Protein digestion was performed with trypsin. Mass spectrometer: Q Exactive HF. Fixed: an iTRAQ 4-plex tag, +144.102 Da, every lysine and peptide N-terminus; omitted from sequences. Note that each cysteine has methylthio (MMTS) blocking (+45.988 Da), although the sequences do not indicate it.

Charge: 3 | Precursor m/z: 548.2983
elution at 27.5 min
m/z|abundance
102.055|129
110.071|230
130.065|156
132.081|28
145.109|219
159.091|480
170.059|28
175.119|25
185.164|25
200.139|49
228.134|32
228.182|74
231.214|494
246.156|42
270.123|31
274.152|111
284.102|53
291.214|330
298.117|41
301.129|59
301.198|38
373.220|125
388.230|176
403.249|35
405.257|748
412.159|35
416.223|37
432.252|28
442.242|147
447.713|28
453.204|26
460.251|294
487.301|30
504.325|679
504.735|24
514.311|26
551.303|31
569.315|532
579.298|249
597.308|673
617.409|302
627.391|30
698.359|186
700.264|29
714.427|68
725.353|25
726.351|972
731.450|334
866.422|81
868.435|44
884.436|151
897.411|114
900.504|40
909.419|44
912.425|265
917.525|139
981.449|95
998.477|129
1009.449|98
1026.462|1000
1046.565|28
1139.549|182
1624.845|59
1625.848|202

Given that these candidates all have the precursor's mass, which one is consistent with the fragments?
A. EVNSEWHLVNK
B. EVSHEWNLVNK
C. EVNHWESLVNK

B: EVSHEWNLVNK. Matches among the b and y ions: 8 for A, 15 for B and 8 for C.

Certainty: 0.99
Matched peaks: 291.214 y1 +K, 405.257 y2 +N, 504.325 y3 +V, 617.409 y4 +L, 731.450 y5 +N, 917.525 y6 +W, 1046.565 y7 +E, 274.152 b1 +E, 373.220 b2 +V, 460.251 b3 +S, 597.308 b4 +H, 726.351 b5 +E, 912.425 b6 +W, 1026.462 b7 +N, 1139.549 b8 +L, 388.230 y2-NH3, 487.301 y3-NH3, 714.427 y5-NH3, 900.504 y6-NH3, 442.242 b3-H2O, 579.298 b4-H2O, 447.713 b6-H2O(2+), 1009.449 b7-NH3, 504.735 b7-H2O(2+), 246.156 a1, 432.252 a3, 569.315 a4, 698.359 a5, 884.436 a6, 998.477 a7, 200.139 internal-NL-CO, 228.134 internal-NL, 301.129 internal-WN, 453.204 internal-VSHE, 102.055 immonium E, 110.071 immonium H, 159.091 immonium W, 145.109 tag ion